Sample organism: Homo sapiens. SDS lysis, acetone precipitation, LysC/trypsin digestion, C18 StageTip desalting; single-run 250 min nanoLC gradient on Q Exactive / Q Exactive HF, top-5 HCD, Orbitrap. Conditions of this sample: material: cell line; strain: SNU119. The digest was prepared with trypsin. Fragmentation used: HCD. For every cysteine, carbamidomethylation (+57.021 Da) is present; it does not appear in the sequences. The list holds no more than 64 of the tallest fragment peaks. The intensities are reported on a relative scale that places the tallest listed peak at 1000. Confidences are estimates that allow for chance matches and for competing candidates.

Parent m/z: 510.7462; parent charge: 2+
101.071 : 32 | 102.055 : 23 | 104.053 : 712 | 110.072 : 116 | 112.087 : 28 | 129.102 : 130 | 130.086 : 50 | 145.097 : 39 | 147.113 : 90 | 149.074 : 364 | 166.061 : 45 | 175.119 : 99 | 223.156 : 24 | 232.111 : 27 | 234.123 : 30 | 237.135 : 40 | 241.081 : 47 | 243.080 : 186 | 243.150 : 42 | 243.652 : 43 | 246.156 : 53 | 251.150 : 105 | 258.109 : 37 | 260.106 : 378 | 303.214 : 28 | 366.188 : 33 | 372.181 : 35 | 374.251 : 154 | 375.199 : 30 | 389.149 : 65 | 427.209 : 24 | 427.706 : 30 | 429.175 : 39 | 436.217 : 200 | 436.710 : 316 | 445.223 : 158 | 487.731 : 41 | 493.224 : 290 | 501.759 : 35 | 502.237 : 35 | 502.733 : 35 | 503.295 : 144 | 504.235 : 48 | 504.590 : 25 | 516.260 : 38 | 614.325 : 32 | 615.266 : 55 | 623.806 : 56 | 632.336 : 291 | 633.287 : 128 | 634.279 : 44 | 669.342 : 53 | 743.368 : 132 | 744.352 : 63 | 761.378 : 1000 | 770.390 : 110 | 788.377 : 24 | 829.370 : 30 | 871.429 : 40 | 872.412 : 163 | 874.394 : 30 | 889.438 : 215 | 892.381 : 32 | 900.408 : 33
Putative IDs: {"MQEEEARK": "confident, 99%"}
Modified residues: none | Molecular formula: C40H69N13O16S | Theoretical neutral mass: 1019.4706 Da | Bonds covered: 7 of 7 | Protein match: Protein scribble homolog (SCRIB, Q14160) | Location: 1388-1395 | Neutral mass: 1019.478 Da | Residues whose order the peaks leave open: none
Assigned peaks: 101.071 imm(Q), 102.055 imm(E), 104.053 imm(M), 112.087 imm(R-NH3), 129.102 y1-H2O, 130.086 y1-NH3, 147.113 y1, 232.111 a2, 243.080 b2-NH3, 258.109 int(QE), 260.106 b2, 303.214 y2, 374.251 y3, 389.149 b3, 429.175 b7-NH3(2+), 436.217 y7-H2O(2+), 436.710 y7-NH3(2+), 445.223 y7(2+), 503.295 y4, 614.325 y5-H2O, 632.336 y5, 743.368 y6-H2O, 744.352 y6-NH3, 761.378 y6, 871.429 y7-H2O, 872.412 y7-NH3, 889.438 y7